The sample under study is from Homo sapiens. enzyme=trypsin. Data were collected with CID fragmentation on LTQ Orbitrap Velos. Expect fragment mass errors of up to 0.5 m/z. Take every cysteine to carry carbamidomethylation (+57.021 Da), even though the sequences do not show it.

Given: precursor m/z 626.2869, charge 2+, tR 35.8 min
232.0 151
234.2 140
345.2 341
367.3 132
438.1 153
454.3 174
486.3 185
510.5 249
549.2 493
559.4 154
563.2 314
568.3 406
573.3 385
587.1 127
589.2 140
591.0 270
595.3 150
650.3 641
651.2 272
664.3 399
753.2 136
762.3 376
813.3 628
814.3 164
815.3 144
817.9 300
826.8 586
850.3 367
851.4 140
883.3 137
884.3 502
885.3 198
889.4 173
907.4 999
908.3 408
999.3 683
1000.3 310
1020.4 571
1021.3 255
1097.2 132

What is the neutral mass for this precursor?
Computed: 1250.559 Da. Method: (m/z − 1.00728) × 2.

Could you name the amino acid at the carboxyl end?
It is lysine (K).

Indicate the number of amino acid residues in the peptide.
Number of residues: 10.

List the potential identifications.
{"CALGWDHQEK(+8)": "99%"}

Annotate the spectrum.
y7 at 907.4, y8 at 1020.4, y4 at 549.2, y7 iso1 at 908.3, y5 at 664.3, y6 at 850.3, b3 at 345.2, y8 iso1 at 1021.3, y7^2 at 454.3, y7-18 at 889.4, b2 at 232.0, y6 iso1 at 851.4

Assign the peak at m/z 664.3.
The identity of the m/z 664.3 peak is y5: the last 5 residues (DHQEK), charge 1+.